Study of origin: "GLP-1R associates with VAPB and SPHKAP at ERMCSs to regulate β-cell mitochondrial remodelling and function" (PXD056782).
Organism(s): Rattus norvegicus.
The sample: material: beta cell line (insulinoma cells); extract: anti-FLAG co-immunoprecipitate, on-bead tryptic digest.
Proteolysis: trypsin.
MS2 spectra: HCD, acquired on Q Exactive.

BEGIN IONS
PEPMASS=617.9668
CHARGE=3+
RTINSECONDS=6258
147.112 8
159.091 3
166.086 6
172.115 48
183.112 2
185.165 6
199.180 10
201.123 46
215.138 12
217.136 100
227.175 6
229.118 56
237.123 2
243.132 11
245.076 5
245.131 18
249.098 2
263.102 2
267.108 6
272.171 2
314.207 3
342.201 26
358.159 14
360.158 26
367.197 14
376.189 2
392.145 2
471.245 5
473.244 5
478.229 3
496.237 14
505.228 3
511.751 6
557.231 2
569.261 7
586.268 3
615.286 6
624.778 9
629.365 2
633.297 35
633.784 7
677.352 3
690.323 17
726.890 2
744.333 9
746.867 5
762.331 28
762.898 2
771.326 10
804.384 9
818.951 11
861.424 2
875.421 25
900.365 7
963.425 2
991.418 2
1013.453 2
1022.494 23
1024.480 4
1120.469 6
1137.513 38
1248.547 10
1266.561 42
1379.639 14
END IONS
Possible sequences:
1. MLDLLEDFLEHEGYK: confident, 99%
Modified residues: none; Elemental formula: C84H126N18O27S; Precursor error: +1.4 ppm; Cleavages seen: 12 of 14; Protein: Chromodomain-helicase-DNA-binding protein 4 (Chd4, E9PU01); Order not shown by the fragments: M1-L2, G13-Y14
Peak assignments:
y1 147.112
internal LL-CO 199.180
internal LD-CO 201.123
internal LE-CO 215.138
a2 217.136
internal LL 227.175
internal LD 229.118
internal LE 243.132
internal ED 245.076
b2 245.131
internal EH-H2O 249.098
internal DF 263.102
internal EH 267.108
internal LDL 342.201
internal LED 358.159
b3 360.158
y3 367.197
internal EDF 392.145
internal DLLE 471.245
b4 473.244
y4-H2O 478.229
y4 496.237
internal LEDF 505.228
y8 2+ 511.751
y9 2+ 569.261
y5-H2O 615.286
y10-H2O 2+ 624.778
y5 633.297
y10 2+ 633.784
y11 2+ 690.323
y6-H2O 744.333
y12 2+ 746.867
y6 762.331
y13 2+ 804.384
y7 875.421
y8 1022.494
y9 1137.513
y10-H2O 1248.547
y10 1266.561
y11 1379.639